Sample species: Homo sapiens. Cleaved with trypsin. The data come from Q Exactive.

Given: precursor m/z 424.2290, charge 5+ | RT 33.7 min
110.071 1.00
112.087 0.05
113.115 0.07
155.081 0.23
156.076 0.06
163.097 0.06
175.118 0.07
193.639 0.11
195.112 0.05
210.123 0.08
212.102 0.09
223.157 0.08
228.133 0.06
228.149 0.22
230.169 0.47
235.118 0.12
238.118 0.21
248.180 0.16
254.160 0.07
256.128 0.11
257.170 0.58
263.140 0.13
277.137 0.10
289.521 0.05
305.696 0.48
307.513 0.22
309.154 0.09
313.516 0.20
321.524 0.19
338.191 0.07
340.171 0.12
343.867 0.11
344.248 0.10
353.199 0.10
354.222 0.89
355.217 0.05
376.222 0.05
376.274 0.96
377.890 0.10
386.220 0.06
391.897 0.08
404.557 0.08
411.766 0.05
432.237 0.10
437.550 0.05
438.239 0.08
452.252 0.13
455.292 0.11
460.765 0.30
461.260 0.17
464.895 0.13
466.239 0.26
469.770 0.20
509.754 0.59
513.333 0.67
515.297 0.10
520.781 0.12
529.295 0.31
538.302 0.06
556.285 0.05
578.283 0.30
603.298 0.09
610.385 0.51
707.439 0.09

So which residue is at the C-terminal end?
That is lysine (K).

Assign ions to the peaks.
110.071 immonium H, 112.087 immonium R-NH3, 155.081 PG internal, 193.639 b1 2+, 195.112 PP internal, 228.149 b2-H3PO4 2+, 230.169 tag ion, 235.118 HP internal, 238.118 PGT-H2O internal, 254.160 PR internal, 256.128 PGT internal, 257.170 y2 2+, 277.137 b2 2+, 305.696 y3 2+, 321.524 y7 3+, 340.171 b6 3+, 354.222 y4 2+, 376.274 y1, 455.292 b2-H3PO4, 460.765 b6-H3PO4 2+, 466.239 PRPD internal, 509.754 b6 2+, 513.333 y2, 529.295 b7-H3PO4 2+, 578.283 b7 2+, 603.298 PRPDH internal, 610.385 y3, 707.439 y4

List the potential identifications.
(tmt)-RS(ph)PRPDHPGTPPHK(tmt) - 99%

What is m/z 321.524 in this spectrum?
Peak m/z 321.524 -> y7 3+: the last 7 residues (PGTPPHK), charge 3+.

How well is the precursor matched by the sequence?
Calc. m/z 424.2292, error -0.5 ppm.

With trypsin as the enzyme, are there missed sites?
Total missed: 1 (after R1).